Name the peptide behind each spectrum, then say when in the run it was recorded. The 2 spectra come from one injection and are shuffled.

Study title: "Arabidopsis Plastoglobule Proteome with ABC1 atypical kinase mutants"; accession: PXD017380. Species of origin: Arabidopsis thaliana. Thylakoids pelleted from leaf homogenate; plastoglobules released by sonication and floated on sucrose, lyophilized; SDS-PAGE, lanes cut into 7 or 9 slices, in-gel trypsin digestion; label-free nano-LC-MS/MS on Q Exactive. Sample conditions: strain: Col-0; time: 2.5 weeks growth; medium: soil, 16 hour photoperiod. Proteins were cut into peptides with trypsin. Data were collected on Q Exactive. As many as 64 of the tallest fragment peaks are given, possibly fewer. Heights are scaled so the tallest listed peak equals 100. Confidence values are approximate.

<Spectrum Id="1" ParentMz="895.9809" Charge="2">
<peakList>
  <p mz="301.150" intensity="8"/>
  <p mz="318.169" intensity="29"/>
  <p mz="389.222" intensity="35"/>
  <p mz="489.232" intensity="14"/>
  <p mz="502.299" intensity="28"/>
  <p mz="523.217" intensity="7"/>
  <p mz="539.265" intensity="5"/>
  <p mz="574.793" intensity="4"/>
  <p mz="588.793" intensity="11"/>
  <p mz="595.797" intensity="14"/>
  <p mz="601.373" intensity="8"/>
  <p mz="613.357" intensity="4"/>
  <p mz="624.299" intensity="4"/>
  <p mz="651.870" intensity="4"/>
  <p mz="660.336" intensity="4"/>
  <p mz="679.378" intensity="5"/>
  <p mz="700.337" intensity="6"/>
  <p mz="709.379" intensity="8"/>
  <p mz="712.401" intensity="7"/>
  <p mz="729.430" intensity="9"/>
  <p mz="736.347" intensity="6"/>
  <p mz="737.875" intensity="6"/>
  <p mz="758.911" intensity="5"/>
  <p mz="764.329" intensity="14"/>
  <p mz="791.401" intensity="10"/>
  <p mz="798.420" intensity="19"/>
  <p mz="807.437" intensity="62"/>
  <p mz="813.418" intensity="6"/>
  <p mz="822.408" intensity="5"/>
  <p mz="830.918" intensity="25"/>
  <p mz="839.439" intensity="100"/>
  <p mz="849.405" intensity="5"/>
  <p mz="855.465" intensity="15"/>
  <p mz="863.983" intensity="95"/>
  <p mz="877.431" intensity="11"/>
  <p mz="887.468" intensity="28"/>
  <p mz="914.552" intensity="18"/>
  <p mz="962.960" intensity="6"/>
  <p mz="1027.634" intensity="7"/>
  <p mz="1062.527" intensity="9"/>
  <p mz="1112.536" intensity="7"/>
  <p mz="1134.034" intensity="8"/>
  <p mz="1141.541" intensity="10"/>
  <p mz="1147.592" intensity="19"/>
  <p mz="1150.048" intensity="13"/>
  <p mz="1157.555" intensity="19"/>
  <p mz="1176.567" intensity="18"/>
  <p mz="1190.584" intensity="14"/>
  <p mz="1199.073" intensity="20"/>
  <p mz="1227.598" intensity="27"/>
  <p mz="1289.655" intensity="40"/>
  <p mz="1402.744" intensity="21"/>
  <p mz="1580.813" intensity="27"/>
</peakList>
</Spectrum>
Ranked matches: {"IPYDM(+15.99)QLK(+57.02)QVLANGK": 0.90}
Interpreted peaks: 839.439 is y_14 2+, 863.983 is parent-CH4SO 2+, 807.437 is y_14-CH4SO 2+, 1289.655 is b_10, 502.299 is y_5, 887.468 is parent-NH3 2+, 1580.813 is y_13, 830.918 is y_14-NH3 2+, 1402.744 is b_11, 914.552 is y_8, 1190.584 is b_9, 595.797 is b_9 2+, 489.232 is b_4, 764.329 is b_6, 729.430 is y_7, 1062.527 is b_8, 601.373 is y_6, 301.150 is y_3-NH3, 709.379 is y_12 2+, 712.401 is y_7-NH3, 1027.634 is y_9, 700.337 is b_6-CH4SO, 813.418 is b_7-CH4SO, 651.870 is y_11 2+
RT: 34.1 min

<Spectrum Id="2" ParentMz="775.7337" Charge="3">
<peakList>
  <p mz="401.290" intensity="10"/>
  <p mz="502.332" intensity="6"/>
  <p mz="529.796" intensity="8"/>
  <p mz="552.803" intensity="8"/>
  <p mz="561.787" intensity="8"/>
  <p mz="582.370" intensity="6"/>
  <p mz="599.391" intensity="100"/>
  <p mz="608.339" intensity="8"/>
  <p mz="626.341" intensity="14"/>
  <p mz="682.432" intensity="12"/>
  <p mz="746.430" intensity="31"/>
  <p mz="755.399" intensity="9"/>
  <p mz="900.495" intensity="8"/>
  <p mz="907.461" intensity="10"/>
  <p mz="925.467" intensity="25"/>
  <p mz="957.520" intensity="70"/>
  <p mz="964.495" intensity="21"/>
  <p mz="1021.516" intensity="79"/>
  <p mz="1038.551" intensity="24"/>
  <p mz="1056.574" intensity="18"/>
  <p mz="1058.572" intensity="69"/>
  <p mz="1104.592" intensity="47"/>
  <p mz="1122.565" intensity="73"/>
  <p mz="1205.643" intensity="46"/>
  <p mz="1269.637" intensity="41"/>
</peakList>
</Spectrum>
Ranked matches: {"GPSTGLLESTLFTGW(+31.99)M(+15.99)PTLLR": 0.90}
Interpreted peaks: 599.391 is y_5, 1021.516 is y_8, 1122.565 is y_9, 957.520 is y_8-CH4SO, 1058.572 is y_9-CH4SO, 1205.643 is y_10-CH4SO, 1269.637 is y_10, 746.430 is y_6, 925.467 is b_10-H2O, 1038.551 is b_11-H2O, 964.495 is y_7, 1056.574 is b_11, 682.432 is y_6-CH4SO, 401.290 is y_3, 755.399 is b_8, 900.495 is y_7-CH4SO, 608.339 is b_7-H2O, 561.787 is y_9 2+, 502.332 is y_4, 582.370 is y_5-NH3
RT: 46.4 min